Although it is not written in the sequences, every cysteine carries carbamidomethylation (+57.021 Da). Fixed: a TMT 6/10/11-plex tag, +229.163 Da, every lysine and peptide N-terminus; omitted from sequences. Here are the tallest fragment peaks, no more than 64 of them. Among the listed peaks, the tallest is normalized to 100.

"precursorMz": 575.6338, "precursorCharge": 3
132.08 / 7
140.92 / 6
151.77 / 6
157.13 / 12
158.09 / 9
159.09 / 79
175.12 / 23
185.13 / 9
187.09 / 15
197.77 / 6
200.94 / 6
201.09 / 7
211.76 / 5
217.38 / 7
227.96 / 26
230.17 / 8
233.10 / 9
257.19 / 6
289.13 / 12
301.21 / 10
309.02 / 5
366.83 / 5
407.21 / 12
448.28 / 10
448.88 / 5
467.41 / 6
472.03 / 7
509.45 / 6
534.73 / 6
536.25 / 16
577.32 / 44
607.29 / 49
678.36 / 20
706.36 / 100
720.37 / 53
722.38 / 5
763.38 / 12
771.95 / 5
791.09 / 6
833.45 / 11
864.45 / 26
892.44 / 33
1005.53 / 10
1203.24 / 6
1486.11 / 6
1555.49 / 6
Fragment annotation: [(175.12, "y1+ +R"), (407.21, "y3+ +TM"), (536.25, "y4+ +E"), (607.29, "y5+ +A"), (720.37, "y6+ +L"), (833.45, "y7+ +L"), (301.21, "b1+ +A"), (448.28, "b2+ +F"), (577.32, "b3+ +E"), (706.36, "b4+ +E"), (892.44, "b5+ +W"), (1005.53, "b6+ +L"), (158.09, "y1-NH3+"), (289.13, "y2-NH3+"), (678.36, "a4+"), (864.45, "a5+"), (157.13, "int. LA-CO"), (185.13, "int. LA"), (201.09, "int. AE"), (233.10, "int. TM"), (159.09, "imm W"), (230.17, "whole tag")]
Likeliest peptide: AFEEWLLAETMR
Estimated confidence: almost certain
Elemental formula: C76[13C]4H122N17[15N]O22S; Precursor error: -0.6 ppm; Matched intensity: 76%; Bonds covered: 10 of 11; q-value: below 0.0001; Observed mass: 1723.880 Da

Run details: The origin of the sample is Drosophila melanogaster. Conditions of this sample: material: embryos; time: 18-24 h after egg laying; extract: anti-HA immunoprecipitation; mixed conditions: BRWD3-HA IP and Oregon-R control IP, 3 replicates each. Peptides were generated by digestion with trypsin. Spectra were acquired by HCD fragmentation; the instrument was Orbitrap Fusion.